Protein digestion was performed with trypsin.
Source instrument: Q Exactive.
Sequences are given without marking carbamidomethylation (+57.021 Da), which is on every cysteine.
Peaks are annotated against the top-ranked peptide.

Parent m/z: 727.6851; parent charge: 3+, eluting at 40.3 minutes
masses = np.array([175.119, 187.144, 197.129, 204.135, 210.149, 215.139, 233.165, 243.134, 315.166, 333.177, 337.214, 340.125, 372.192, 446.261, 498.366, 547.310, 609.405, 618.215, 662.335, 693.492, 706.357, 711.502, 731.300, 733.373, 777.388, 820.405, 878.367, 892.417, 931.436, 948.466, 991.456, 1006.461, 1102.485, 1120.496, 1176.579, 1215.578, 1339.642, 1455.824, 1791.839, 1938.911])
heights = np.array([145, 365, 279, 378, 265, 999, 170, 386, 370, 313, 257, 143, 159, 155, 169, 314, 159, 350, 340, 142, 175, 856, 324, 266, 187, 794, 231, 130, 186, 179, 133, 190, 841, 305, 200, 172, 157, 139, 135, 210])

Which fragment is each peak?
204.135 → y(2) +GK
333.177 → y(3) +E
446.261 → y(4) +I
547.310 → y(5) +T
662.335 → y(6) +D
733.373 → y(7) +A
820.405 → y(8) +S
948.466 → y(9) +Q
1176.579 → y(11) +DI
1339.642 → y(12) +Y
1791.839 → y(16)
1938.911 → y(17) +F
243.134 → b(2) +EL
1120.496 → b(9)
315.166 → y(3)-H2O
931.436 → y(9)-NH3
372.192 → b(3)-H2O
1102.485 → b(9)-H2O
1215.578 → b(10)-H2O
215.139 → a(2)
340.125 → int(SDH)

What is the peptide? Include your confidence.
1. ELFLSDHYDIQSADTIEGK	99%

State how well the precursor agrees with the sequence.
Expected m/z 727.6831; deviation +2.8 ppm.